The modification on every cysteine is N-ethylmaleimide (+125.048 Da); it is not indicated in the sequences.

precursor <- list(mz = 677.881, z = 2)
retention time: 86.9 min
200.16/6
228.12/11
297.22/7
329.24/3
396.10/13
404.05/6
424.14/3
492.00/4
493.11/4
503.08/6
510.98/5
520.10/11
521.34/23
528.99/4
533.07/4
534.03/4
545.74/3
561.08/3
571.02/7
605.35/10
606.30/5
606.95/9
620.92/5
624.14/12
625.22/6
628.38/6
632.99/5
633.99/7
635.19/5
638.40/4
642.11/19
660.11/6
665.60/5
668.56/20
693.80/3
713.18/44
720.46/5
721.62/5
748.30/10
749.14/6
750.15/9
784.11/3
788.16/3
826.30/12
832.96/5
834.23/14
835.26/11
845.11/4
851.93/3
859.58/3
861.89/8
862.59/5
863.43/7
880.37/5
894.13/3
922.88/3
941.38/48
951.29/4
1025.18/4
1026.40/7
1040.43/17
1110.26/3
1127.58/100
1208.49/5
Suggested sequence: NISVDIPIVADAK, 99%
Chemical formula: C60H103N15O20
Monoisotopic mass: 1353.7504 Da
Explained intensity: 56%
Backbone bonds with an ion: 8 of 12
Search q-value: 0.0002
Peak identities:
200.16/6 ?
228.12/11 b2
297.22/7 ?
329.24/3 ?
396.10/13 b4-H2O
404.05/6 y4
424.14/3 ?
492.00/4 ?
493.11/4 ?
503.08/6 y5
510.98/5 b5-H2O
520.10/11 ?
521.34/23 ?
528.99/4 b5
533.07/4 ?
534.03/4 ?
545.74/3 ?
561.08/3 ?
571.02/7 ?
605.35/10 ?
606.30/5 ?
606.95/9 ?
620.92/5 ?
624.14/12 b6-H2O
625.22/6 ?
628.38/6 ?
632.99/5 ?
633.99/7 ?
635.19/5 ?
638.40/4 ?
642.11/19 b6
660.11/6 ?
665.60/5 ?
668.56/20 p-H2O++
693.80/3 ?
713.18/44 y7
720.46/5 ?
721.62/5 ?
748.30/10 ?
749.14/6 ?
750.15/9 ?
784.11/3 ?
788.16/3 ?
826.30/12 y8
832.96/5 ?
834.23/14 b8-H2O
835.26/11 ?
845.11/4 ?
851.93/3 ?
859.58/3 ?
861.89/8 ?
862.59/5 ?
863.43/7 ?
880.37/5 ?
894.13/3 ?
922.88/3 ?
941.38/48 y9
951.29/4 b9
1025.18/4 ?
1026.40/7 ?
1040.43/17 y10
1110.26/3 ?
1127.58/100 y11
1208.49/5 b12

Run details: Proteins were cut into peptides with trypsin. Peptides were fragmented with CID and the spectra were recorded on Orbitrap Fusion Lumos. Fragments were measured at unit resolution, so match them within 0.5 m/z.